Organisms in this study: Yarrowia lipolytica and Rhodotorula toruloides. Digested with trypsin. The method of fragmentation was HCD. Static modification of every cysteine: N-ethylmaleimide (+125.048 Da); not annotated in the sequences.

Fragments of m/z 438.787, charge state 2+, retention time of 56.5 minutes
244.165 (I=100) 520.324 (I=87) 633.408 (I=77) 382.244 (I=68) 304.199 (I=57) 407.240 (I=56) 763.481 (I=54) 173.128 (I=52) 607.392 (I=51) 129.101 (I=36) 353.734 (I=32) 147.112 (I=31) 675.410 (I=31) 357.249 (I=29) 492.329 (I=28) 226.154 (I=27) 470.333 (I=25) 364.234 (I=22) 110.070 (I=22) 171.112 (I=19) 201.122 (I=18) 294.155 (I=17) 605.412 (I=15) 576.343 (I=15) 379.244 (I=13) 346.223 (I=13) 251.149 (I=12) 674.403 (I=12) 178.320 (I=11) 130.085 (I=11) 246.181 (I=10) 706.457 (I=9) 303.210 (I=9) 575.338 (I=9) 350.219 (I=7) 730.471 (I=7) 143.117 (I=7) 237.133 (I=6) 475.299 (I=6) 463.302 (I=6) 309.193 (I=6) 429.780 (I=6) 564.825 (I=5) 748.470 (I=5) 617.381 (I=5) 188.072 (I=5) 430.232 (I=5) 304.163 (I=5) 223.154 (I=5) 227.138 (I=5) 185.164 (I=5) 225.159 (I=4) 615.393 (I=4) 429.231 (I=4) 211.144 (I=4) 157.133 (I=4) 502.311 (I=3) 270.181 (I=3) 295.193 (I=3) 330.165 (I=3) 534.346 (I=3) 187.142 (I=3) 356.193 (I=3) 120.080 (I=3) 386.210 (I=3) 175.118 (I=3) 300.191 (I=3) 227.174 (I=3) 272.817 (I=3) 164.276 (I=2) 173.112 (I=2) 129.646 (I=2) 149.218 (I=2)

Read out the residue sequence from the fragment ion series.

The precursor, m/z 438.787 with charge state 2+, has neutral mass 875.559 Da.

Take water plus a proton (19.018) as the start and read the y series from the C-terminus:
y1 147.112: +128.094 = K
y2 244.165: +97.053 = P
y3 357.249: +113.084 = L/I
y4 470.333: +113.084 = L/I
y5 607.392: +137.059 = H
y6 706.457: +99.065 = V
y7 763.481: +57.024 = G
Mass difference, last y ion to MH+: 113.09 = L/I

b series, N-terminal residue first, counted from a proton (1.007):
b2 171.112: +170.105 = a gap consistent with A + V, or G + L/I
b3 270.181: +99.069 = V
b4 407.240: +137.059 = H
b5 520.324: +113.084 = L/I
b6 633.408: +113.084 = L/I
Remainder from the last b ion to MH+ minus water: 225.15 = a gap consistent with K + P

The matching sequence is LGVHILPK, which has a calculated mass of 875.559 Da. The steps do not tell L from I, so the letters chosen there are not shown by the ladders.

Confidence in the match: 99%
Identified fragments:
m/z 110.070: immonium H
m/z 129.101: y1-H2O
m/z 130.085: y1-NH3
m/z 143.117: a2
m/z 147.112: y1
m/z 171.112: b2
m/z 211.144: internal-LP
m/z 223.154: internal-HI-CO
m/z 226.154: y2-H2O
m/z 227.138: y2-NH3
m/z 227.174: internal-IL
m/z 237.133: internal-VH
m/z 244.165: y2
m/z 251.149: internal-HI
m/z 270.181: b3
m/z 294.155: internal-GVH
m/z 304.199: y5(2+)
m/z 350.219: internal-VHI
m/z 353.734: y6(2+)
m/z 357.249: y3
m/z 364.234: internal-HIL
m/z 379.244: a4
m/z 382.244: y7(2+)
m/z 407.240: b4
m/z 429.780: precursor-H2O(2+)
m/z 463.302: internal-VHIL
m/z 470.333: y4
m/z 492.329: a5
m/z 502.311: b5-H2O
m/z 520.324: b5
m/z 605.412: a6
m/z 607.392: y5
m/z 615.393: b6-H2O
m/z 633.408: b6
m/z 706.457: y6
m/z 763.481: y7